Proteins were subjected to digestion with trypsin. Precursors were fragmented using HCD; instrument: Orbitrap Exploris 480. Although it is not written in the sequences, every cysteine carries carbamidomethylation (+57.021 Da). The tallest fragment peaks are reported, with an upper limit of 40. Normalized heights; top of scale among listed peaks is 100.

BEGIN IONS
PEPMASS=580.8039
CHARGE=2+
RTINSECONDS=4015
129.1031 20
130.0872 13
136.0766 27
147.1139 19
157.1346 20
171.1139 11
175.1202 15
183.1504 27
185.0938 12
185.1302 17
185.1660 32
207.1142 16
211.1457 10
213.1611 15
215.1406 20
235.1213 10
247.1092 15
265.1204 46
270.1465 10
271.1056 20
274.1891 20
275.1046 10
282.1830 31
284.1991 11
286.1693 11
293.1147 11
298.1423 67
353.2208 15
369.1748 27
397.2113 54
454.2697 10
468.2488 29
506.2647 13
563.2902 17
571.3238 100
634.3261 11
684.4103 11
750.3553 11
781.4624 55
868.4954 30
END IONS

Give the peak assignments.
175.1202  y1 +R
274.1891  y2 +V
571.3238  y5 +PAE
286.1693  y5^2
684.4103  y6 +L
781.4624  y7 +P
868.4954  y8 +S
293.1147  b2 +EY
275.1046  b2-18
265.1204  a2
282.1830  int LPA
298.1423  int PAE
397.2113  int PAEV
136.0766  Y immonium

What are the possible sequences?
EYSPLPAEVR, almost certain

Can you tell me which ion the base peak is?
The peak at m/z 571.3238 is the ion y5, which here means the last 5 residues (PAEVR), charge 1+.